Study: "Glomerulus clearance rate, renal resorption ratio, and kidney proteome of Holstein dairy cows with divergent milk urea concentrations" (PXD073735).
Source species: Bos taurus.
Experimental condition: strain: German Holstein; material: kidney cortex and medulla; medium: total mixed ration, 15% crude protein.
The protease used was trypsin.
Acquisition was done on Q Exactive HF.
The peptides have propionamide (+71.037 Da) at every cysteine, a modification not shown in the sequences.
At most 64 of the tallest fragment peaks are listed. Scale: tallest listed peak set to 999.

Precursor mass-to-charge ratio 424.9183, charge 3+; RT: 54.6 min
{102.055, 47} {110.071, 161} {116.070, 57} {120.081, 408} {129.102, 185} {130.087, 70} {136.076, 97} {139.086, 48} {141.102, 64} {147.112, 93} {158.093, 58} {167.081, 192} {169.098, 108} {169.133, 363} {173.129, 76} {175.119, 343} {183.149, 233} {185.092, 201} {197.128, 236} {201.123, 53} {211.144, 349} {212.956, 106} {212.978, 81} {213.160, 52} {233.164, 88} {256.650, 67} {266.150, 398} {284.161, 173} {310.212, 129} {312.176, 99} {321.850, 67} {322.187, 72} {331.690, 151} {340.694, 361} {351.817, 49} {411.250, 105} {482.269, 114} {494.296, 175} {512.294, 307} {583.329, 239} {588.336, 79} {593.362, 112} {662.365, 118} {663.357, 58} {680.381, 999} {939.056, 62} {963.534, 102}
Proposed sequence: LPVPSVPATVHR
Chance of being right: 99%
Mods: none
Chemical formula: C58H97N17O15
Theoretical neutral mass: 1271.7350 Da
Precursor error: -1.5 ppm
Share of listed intensity explained: 81%
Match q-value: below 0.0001
Species: Bos taurus
Observed mass: 1271.733 Da
Stretches of unproven order: L1-P2, P4-S5
Annotation: 680.381: y6, 266.150: internal VPS-H2O, 169.133: internal PV-CO, 340.694: y6²⁺, 211.144: b2, 175.119: y1, 512.294: y4, 583.329: y5, 197.128: internal PV, 183.149: a2, 185.092: internal PS, 167.081: internal PS-H2O, 494.296: b5, 284.161: internal VPS, 110.071: immonium H, 331.690: y6-H2O²⁺, 310.212: b3, 662.365: y6-H2O, 482.269: y9²⁺, 593.362: b6, 169.098: internal PA, 411.250: y3, 963.534: y9, 312.176: y2, 173.129: internal TV-CO, 322.187: y9³⁺ 13C, 256.650: y4²⁺, 321.850: y9³⁺, 141.102: internal PA-CO, 663.357: y6-NH3, 158.093: y1-NH3, 201.123: internal TV